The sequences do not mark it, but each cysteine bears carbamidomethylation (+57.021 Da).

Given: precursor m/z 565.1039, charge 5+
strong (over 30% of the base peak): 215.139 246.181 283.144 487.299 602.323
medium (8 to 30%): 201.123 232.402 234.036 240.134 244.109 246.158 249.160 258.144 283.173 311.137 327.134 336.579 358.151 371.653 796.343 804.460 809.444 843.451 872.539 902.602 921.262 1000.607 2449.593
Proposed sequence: ITPGKPYILTVPGHLDEM[+15.9949]QLDIQAR (prob. 0.85)
Modified residues: oxidation on M18
Molecular formula: C126H205N33O38S
Explained intensity: 34%
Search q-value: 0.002
Fragment annotation: 246.158 (y_2), 487.299 (y_4), 602.323 (y_5), 843.451 (y_7), 215.139 (b_2), 249.160 (b_5²⁺)

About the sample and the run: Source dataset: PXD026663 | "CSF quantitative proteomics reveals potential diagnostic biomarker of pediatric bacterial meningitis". The biological material was derived from Homo sapiens. Label-free proteomics of cerebrospinal fluid from children with bacterial meningitis, viral meningitis and non-infected hospital controls. The aim is to find proteins that distinguish bacterial meningitis from the other groups as diagnostic biomarkers. Recorded for this sample: material: cerebrospinal fluid. The proteins had been digested by trypsin. Instrument = Q Exactive. Fragment m/z values are singly charged equivalents where a charge could be assigned, and as recorded otherwise.